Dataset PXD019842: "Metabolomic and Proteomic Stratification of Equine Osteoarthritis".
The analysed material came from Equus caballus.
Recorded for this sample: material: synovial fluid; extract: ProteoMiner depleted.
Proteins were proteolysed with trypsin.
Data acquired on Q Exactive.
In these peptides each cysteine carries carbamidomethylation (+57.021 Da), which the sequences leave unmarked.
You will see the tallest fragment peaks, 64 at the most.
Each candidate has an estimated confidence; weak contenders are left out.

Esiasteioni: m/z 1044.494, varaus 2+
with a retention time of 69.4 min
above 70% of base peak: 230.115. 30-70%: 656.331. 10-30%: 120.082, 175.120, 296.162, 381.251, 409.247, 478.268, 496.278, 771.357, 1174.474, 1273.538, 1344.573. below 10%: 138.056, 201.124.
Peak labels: 120.082 [imm. F] | 175.120 [y1] | 201.124 [internal LS] | 296.162 [b3] | 381.251 [a4] | 409.247 [b4] | 478.268 [b5-H2O] | 496.278 [b5] | 656.331 [y5] | 771.357 [y6] | 1174.474 [y9] | 1273.538 [y10] | 1344.573 [y11]
Rank 1: (-17.03)-QALLSFTAVCQDDGTWHR
Confidence in the match: almost certain
Other possibilities: nothing close
Chemical formula: C91H134N26O29S
Organism: Equus caballus
Observed mass: 2086.973 Da